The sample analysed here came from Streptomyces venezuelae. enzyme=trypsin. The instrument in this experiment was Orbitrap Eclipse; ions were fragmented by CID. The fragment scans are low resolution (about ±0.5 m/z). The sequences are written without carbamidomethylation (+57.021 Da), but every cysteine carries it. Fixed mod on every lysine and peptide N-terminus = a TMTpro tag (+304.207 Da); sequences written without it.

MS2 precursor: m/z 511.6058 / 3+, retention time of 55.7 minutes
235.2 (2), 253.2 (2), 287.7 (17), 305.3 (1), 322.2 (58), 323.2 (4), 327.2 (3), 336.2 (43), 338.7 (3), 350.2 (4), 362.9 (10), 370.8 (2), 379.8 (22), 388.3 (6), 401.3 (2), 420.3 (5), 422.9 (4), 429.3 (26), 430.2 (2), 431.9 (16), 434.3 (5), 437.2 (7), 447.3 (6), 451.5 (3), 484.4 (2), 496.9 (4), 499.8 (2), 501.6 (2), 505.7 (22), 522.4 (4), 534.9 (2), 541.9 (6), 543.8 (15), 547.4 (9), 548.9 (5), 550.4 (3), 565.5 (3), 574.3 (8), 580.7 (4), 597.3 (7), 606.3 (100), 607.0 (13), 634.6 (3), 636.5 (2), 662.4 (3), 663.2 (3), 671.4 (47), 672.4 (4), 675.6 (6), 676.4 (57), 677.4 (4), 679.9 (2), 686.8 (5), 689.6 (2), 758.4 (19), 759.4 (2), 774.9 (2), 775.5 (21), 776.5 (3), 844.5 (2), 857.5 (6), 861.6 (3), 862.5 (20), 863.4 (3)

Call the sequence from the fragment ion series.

For precursor m/z 511.6058 and charge 3+: neutral mass 1531.796 Da.

The y ladder begins at 19.018 (water plus a proton) and is read from the C-terminus:
y2 322.2: +303.2 = a gap that may be F + R, or M(+15.99) + R (this step gives no order)
y3 437.2: +115.0 = D
y4 574.3: +137.1 = H
y5 671.4: +97.1 = P
y6 758.4: +87.0 = S
y7 857.5: +99.1 = V
How far from the last y ion to MH+? 675.3 = a gap, not read here

b series, N-terminal end first, starting from the mass of a proton (1.007):
b1 434.3: +433.3 = E with the terminal +304.21
b2 547.4: +113.1 = L/I
b3 676.4: +129.0 = E
b4 775.5: +99.1 = V
b5 862.5: +87.0 = S

These steps get as far as ELEVSPHD<303.2>, leaving the gaps open. Leu and Ile weigh the same, so both are written L.

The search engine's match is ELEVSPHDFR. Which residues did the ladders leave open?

303.2 Da is FR, whose residues add up to 303.170.
Calculated mass 1531.796 Da; observed 1531.796 Da.

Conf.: confident, 99%
Assignments:
| m/z | ion |
|---|---|
| 322.2 | y2 |
| 437.2 | y3 |
| 574.3 | y4 |
| 287.7 | y4++ |
| 671.4 | y5 |
| 336.2 | y5++ |
| 758.4 | y6 |
| 379.8 | y6++ |
| 857.5 | y7 |
| 429.3 | y7++ |
| 550.4 | y9++ |
| 434.3 | b1 |
| 547.4 | b2 |
| 676.4 | b3 |
| 775.5 | b4 |
| 862.5 | b5 |
| 431.9 | b5++ |
| 548.9 | b7++ |
| 606.3 | b8++ |
| 505.7 | precursor-H2O+++ |
| 672.4 | y5 M+1 |
| 677.4 | b3 M+1 |
| 759.4 | y6 M+1 |
| 776.5 | b4 M+1 |
| 863.4 | b5 M+1 |